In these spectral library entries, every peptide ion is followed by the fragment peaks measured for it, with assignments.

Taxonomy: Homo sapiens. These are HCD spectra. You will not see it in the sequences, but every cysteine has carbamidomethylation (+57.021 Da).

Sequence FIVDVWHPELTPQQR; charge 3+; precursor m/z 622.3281
	[129.103,176]
	[136.076,36]
	[147.112,33]
	[157.097,29]
	[159.092,110] = immonium W
	[173.129,99]
	[175.119,156] = y1
	[187.144,32]
	[199.108,25] = int. TP
	[201.124,27]
	[233.143,34]
	[233.165,619] = a2
	[235.107,140]
	[261.160,204] = b2
	[263.103,284]
	[276.102,37]
	[314.171,78] = int. VDV
	[324.146,76] = int. WH
	[346.614,35]
	[357.251,26]
	[376.187,301]
	[378.244,33]
	[406.210,24]
	[423.217,30] = int. VWH
	[433.215,24]
	[435.272,34]
	[451.229,159]
	[484.762,41] = y8++
	[491.327,24]
	[500.250,24] = int. VDVW
	[510.243,27]
	[515.794,40]
	[528.290,71] = y4
	[538.241,40] = int. DVWH
	[544.285,114] = y9-H2O++
	[553.291,132] = y9++
	[564.314,43]
	[564.865,37]
	[566.330,24]
	[609.315,105]
	[613.858,25]
	[627.382,638]
	[629.335,32] = y5
	[637.307,156]
	[640.415,32]
	[689.329,25]
	[695.867,38] = y11++
	[696.355,37]
	[742.418,72] = y6
	[753.376,116] = y12++
	[755.479,339]
	[793.387,101]
	[796.391,32]
	[799.465,30]
	[802.914,310] = y13++
	[803.415,346] = y13++ iso1
	[832.864,24]
	[859.465,45] = y14++
	[868.561,193]
	[871.450,75]
	[968.517,999] = y8
	[981.641,74]
	[1098.595,36]
	[1105.573,114] = y9
Reliability: 99%

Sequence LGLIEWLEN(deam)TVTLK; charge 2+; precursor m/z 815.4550
	[120.081,74]
	[147.113,151] = y1
	[147.146,59]
	[152.300,62]
	[157.057,59]
	[159.092,65] = immonium W
	[164.032,73]
	[171.113,204] = b2
	[175.119,95]
	[199.181,130]
	[243.134,189] = int. IE
	[245.127,94]
	[260.198,103] = y2
	[284.127,106]
	[284.197,938] = b3
	[312.155,113]
	[318.422,82]
	[325.187,225]
	[351.071,98]
	[355.159,141]
	[361.245,367] = y3
	[369.285,201]
	[383.455,95]
	[413.239,132] = int. GLIE
	[429.211,113] = int. IEW
	[460.313,154] = y4
	[481.304,111]
	[546.653,107]
	[561.363,563] = y5
	[562.355,142]
	[599.311,154]
	[667.844,122]
	[668.345,140]
	[672.407,199]
	[676.392,566] = y6
	[685.007,104]
	[688.367,203]
	[724.399,146]
	[787.418,135] = y7-H2O
	[805.426,543] = y7
	[806.443,135] = parent-H2O++
	[833.449,136]
	[846.444,352]
	[846.949,555]
	[918.519,695] = y8
	[931.518,133]
	[1044.592,135]
	[1060.584,219]
	[1080.568,139]
	[1104.593,999] = y9
	[1189.628,130]
	[1198.629,152]
	[1233.640,838] = y10
	[1346.727,189] = y11
Reliability: 99%